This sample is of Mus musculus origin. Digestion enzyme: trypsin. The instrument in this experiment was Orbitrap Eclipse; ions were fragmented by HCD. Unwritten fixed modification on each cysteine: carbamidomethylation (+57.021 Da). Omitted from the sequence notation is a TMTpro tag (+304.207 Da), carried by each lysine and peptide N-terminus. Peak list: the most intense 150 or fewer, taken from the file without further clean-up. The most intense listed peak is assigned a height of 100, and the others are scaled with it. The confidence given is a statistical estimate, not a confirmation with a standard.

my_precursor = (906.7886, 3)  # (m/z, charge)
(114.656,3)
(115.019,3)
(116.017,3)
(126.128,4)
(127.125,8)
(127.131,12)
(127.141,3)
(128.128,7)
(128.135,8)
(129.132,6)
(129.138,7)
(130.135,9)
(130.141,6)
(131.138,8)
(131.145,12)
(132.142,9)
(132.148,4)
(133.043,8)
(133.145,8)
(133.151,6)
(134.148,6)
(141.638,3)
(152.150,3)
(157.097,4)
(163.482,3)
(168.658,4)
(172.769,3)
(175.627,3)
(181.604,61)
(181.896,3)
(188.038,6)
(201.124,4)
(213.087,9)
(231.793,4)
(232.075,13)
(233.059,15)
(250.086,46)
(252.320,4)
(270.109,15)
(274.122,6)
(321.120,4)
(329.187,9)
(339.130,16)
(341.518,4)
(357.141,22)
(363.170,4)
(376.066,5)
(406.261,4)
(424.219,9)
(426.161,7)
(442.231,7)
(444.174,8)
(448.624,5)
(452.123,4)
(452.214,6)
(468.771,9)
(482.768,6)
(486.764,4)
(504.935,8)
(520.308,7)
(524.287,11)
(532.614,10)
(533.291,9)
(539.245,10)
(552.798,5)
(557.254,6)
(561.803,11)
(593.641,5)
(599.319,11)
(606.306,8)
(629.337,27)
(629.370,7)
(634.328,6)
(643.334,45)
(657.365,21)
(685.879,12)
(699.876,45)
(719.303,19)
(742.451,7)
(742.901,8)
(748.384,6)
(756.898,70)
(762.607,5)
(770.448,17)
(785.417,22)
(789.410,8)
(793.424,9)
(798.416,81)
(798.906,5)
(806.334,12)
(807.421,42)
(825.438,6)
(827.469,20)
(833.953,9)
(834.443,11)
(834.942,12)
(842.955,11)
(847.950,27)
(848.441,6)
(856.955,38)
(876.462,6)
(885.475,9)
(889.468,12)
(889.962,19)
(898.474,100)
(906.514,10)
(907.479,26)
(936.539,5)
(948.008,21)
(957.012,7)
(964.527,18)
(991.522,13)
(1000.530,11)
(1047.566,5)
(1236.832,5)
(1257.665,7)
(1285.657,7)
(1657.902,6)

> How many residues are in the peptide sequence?
The peptide has 23 residues.

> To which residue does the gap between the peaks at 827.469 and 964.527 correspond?
The match is histidine (H): gap 137.058, residue mass 137.059.

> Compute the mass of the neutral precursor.
2717.344 Da, where the mass equals 3 times (m/z − 1.00728).

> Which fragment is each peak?
250.086 [y2] | 363.170 [y3] | 719.303 [y7] | 806.334 [y8] | 406.261 [b1] | 520.308 [b2] | 657.365 [b3] | 329.187 [b3^2+] | 770.448 [b4] | 827.469 [b5] | 964.527 [b6] | 482.768 [b6^2+] | 533.291 [b7^2+] | 561.803 [b8^2+] | 1285.657 [b9] | 643.334 [b9^2+] | 699.876 [b10^2+] | 756.898 [b11^2+] | 807.421 [b12^2+] | 856.955 [b13^2+] | 957.012 [b15^2+] | 1000.530 [b16^2+] | 232.075 [y2-H2O] | 1047.566 [b7-H2O] | 524.287 [b7-H2O^2+] | 552.798 [b8-H2O^2+] | 634.328 [b9-H2O^2+] | 748.384 [b11-NH3^2+] | 798.416 [b12-H2O^2+] | 798.906 [b12-NH3^2+] | 847.950 [b13-H2O^2+] | 848.441 [b13-NH3^2+] | 898.474 [b14-H2O^2+] | 948.008 [b15-H2O^2+] | 991.522 [b16-H2O^2+] | 629.370 [a3] | 742.451 [a4] | 936.539 [a6] | 1257.665 [a9] | 201.124 [int. TV] | 213.087 [int. PD] | 270.109 [int. PDG] | 274.122 [int. LC] | 357.141 [int. SPDG] | 133.043 [immonium C(cam)] | 126.128 [tag reporter] | 127.125 [tag reporter] | 127.131 [tag reporter] | 128.128 [tag reporter] | 128.135 [tag reporter] | 129.132 [tag reporter] | 129.138 [tag reporter] | 130.135 [tag reporter] | 130.141 [tag reporter] | 131.138 [tag reporter] | 131.145 [tag reporter] | 132.142 [tag reporter] | 132.148 [tag reporter] | 133.145 [tag reporter] | 133.151 [tag reporter] | 134.148 [tag reporter]

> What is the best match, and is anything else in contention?
- TNHIGHTGYLNTVTVSPDGSLCA (almost certain, 99%)

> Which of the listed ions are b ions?
b1, b2, b3, b4, b5, b6, b7, b8, b9, b10, b11, b12, b13, b15 and b16.

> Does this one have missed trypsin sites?
No missed cleavages.

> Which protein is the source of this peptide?
Small ribosomal subunit protein RACK1 (Rack1, P68040), residues 186 to 208.